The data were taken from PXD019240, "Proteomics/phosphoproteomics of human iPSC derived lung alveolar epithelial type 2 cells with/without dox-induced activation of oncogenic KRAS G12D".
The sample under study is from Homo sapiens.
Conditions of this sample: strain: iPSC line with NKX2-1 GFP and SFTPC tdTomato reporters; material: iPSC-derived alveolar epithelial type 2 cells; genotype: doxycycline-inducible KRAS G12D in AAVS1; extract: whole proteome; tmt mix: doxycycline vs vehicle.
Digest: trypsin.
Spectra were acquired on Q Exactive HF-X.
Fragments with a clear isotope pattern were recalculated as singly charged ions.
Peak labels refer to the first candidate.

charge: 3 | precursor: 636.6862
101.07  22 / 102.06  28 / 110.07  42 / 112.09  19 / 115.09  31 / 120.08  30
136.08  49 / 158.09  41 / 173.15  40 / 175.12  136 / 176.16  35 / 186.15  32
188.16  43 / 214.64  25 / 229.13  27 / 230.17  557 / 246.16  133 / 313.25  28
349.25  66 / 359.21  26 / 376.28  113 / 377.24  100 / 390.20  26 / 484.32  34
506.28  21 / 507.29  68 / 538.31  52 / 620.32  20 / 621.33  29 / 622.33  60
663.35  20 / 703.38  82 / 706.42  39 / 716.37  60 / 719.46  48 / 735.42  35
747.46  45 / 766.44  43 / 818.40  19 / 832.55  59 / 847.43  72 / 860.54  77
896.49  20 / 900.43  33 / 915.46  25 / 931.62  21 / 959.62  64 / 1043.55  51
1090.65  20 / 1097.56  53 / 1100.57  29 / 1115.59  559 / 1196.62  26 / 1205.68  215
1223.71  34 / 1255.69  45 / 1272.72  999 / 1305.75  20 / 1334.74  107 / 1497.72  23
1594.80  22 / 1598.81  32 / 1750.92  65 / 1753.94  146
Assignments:
ion	m/z
y1 +R	175.12
y2 +A	246.16
y6	703.38
y7 +D	818.40
b1 +[+229.1629]-C[+57.0215]	390.20
b2 +K[+229.1629]	747.46
b3 +L	860.54
b4 +V	959.62
b5 +M	1090.65
b6 +D	1205.68
y1-NH3	158.09
y2-NH3	229.13
a2	719.46
a3	832.55
a4	931.62
imm. Q	101.07
imm. E	102.06
imm. R-NH3	112.09
intact tag	230.17
Putative IDs:
* [+229.1629]-C[+57.0215]K[+229.1629]LVMDQISEAR (confidence 0.99)
Modifications: a TMT 6/10/11-plex tag on the N-terminus, carbamidomethylation on C1 and a TMT 6/10/11-plex tag on K2
Precursor error: -0.3 ppm
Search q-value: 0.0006
Order not shown by the fragments: Q7-E10